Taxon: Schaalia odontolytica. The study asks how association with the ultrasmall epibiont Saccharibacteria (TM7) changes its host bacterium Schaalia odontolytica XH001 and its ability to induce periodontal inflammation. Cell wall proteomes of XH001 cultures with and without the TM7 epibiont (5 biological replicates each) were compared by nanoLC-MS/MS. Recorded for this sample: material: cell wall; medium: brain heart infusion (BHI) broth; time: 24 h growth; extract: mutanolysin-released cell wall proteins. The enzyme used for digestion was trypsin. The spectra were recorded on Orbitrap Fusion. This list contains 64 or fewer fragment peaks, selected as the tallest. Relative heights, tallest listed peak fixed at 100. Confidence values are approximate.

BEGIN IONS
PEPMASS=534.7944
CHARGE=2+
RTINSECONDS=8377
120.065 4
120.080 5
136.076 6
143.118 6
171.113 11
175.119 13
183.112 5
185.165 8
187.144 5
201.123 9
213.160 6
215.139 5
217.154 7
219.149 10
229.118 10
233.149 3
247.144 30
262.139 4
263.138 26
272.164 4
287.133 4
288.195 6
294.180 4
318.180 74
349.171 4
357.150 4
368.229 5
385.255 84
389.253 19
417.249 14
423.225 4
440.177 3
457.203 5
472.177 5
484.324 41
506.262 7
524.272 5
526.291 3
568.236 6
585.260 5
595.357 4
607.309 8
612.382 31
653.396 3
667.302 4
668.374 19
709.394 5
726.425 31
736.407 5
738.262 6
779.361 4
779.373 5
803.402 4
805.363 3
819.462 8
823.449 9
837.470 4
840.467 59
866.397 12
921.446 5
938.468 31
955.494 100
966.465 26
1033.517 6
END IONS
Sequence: IDNNQVPLR 0.50; alternatively IDNNQVPIR 0.50
These differ only by I and L, which have the same mass.
Neutral mass: 1067.574 Da
Fragment matches (top candidate): 955.494 [y8] | 385.255 [y3] | 840.467 [y7] | 484.324 [y4] | 612.382 [y5] | 726.425 [y6] | 938.468 [y8-NH3] | 175.119 [y1] | 229.118 [b2] | 201.123 [a2] | 823.449 [y7-NH3] | 568.236 [b5-NH3] | 472.177 [int(DNNQ)] | 457.203 [b4] | 709.394 [y6-NH3] | 585.260 [b5] | 368.229 [y3-NH3] | 595.357 [y5-NH3] | 357.150 [int(NNQ)] | 667.302 [b6-NH3] | 440.177 [b4-NH3]